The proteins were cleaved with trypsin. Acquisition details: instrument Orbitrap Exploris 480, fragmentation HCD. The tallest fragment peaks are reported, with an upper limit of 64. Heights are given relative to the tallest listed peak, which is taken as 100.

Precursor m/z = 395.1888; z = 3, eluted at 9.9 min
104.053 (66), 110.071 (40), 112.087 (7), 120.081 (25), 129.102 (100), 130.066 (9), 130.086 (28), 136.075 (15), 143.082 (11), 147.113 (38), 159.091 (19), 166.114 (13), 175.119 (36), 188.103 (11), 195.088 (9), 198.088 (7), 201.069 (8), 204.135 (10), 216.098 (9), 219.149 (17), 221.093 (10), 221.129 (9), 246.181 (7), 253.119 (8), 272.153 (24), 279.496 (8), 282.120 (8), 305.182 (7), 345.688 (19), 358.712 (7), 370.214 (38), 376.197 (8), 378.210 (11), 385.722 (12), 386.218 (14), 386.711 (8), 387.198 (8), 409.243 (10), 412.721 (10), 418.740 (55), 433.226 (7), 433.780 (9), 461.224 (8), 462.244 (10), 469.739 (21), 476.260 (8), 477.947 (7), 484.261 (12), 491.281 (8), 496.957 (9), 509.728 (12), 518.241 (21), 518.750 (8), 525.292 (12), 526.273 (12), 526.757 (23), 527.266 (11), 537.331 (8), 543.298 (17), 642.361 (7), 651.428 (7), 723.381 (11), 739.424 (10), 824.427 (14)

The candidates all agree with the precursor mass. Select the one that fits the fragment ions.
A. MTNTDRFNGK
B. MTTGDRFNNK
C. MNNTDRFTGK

Candidate C: MNNTDRFTGK.

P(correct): 99%
Fragment matches:
y1-H2O 129.10
imm M 104.05
y1 147.11
y1-NH3 130.09
imm F 120.08
y9^2+ 526.76
y8^2+ 469.74
y9-NH3^2+ 518.24
y7 824.43
y6 723.38
internal RFTG 462.24
y7^2+ 412.72
y2 204.14
y8-NH3^2+ 461.22
y3 305.18
imm R-NH3 112.09